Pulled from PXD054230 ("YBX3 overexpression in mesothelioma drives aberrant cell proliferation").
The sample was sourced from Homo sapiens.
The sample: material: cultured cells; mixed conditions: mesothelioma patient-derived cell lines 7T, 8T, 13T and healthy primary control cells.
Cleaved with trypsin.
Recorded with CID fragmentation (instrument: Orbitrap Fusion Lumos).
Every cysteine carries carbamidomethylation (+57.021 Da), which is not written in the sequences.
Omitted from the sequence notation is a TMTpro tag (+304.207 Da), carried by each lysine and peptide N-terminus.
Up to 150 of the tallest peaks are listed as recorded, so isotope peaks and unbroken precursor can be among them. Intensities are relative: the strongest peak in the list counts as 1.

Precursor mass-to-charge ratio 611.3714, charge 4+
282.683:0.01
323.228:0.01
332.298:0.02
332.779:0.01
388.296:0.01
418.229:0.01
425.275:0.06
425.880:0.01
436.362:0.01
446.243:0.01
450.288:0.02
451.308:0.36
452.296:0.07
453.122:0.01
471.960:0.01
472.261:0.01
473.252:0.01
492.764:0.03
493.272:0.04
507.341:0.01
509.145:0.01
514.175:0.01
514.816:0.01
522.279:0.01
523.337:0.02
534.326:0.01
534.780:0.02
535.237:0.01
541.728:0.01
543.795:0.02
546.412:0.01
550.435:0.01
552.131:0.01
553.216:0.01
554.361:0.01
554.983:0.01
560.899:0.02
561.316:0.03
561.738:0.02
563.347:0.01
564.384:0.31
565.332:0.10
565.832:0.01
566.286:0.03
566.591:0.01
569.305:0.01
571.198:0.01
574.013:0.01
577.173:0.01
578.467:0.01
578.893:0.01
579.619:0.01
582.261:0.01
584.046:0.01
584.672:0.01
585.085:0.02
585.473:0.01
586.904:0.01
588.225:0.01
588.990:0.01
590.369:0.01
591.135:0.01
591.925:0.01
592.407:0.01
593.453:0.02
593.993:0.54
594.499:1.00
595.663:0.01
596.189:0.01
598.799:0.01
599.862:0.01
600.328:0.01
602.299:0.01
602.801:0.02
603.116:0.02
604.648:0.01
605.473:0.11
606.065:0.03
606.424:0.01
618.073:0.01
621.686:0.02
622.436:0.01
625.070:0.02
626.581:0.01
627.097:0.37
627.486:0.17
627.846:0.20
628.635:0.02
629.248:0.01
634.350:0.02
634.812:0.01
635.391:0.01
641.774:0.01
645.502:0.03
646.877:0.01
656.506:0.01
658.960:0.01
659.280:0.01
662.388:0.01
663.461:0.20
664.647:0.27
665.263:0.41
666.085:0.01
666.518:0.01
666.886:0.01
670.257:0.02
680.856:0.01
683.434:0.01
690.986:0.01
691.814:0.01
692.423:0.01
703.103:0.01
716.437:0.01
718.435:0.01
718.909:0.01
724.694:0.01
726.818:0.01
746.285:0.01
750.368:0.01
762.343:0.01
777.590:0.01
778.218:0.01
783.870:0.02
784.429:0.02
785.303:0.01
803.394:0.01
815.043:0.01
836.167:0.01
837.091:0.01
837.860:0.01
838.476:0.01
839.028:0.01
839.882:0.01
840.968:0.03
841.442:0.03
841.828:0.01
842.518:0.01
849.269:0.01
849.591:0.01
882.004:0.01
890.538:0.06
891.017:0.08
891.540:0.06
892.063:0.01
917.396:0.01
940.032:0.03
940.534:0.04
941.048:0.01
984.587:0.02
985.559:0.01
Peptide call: ILMDKPEMNVVLK
Assignment confidence: near certain
Molecular formula: C92[13C]21H195N19[15N]6O28S2 | Calculated mass: 2441.4571 Da | Matched intensity: 19% | Backbone bonds with an ion: 6 of 12 | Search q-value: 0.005 | Protein: Puromycin-sensitive aminopeptidase (NPEPPS, P55786) | Position in protein: 559-571 | Organism: Homo sapiens | Residues the ladder does not order: I1-M3, D4-E7, M8-N9
Annotation:
y1	451.31
y2	564.38
y3	663.46
b7++	718.44
b9++	840.97
b10-NH3++	882.00
b10++	890.54
y10++	891.02
b11++	940.03
b11++ isotope	940.53
b11++ 2nd isotope	941.05